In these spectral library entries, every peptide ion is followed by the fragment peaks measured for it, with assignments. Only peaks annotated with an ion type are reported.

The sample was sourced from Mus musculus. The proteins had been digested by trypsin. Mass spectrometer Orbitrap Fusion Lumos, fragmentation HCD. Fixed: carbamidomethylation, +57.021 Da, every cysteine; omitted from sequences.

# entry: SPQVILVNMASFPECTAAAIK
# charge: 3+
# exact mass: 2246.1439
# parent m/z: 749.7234
m/z | интенсивность % | отнесение
--- | --- | ---
120.080 | 67 | F immonium
129.102 | 9 | y1-H2O
147.112 | 12 | y1
226.118 | 10 | internal PQ
227.102 | 14 | internal PE
325.186 | 8 | internal PQV
387.135 | 8 | internal PEC
412.220 | 20 | b4
480.744 | 45 | y9^2
525.304 | 24 | b5
554.281 | 13 | y10^2
630.252 | 8 | internal PECTAA
638.388 | 23 | b6
734.389 | 17 | y7
737.455 | 23 | b7
834.470 | 8 | b8-NH3
851.498 | 33 | b8
863.427 | 15 | y8
960.483 | 100 | y9
982.539 | 10 | b9
1194.581 | 17 | y11
Posterior probability: 99%

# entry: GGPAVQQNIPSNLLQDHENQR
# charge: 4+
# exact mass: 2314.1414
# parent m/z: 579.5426
m/z | интенсивность % | отнесение
--- | --- | ---
212.101 | 9 | b3
283.139 | 15 | b4
299.135 | 35 | internal PSN
382.206 | 15 | b5
412.217 | 13 | internal NIPS
484.243 | 15 | y12^3
633.814 | 10 | y10^2
634.313 | 11 | y10^2 iso1
638.322 | 10 | b7
677.330 | 17 | y11^2
677.831 | 18 | y11^2 iso1
683.320 | 23 | y5
717.344 | 18 | y12-NH3^2
725.856 | 100 | y12^2
735.347 | 15 | b8-NH3
752.366 | 13 | b8
798.352 | 17 | y6
926.408 | 23 | y7
1039.489 | 17 | y8
Posterior probability: 99%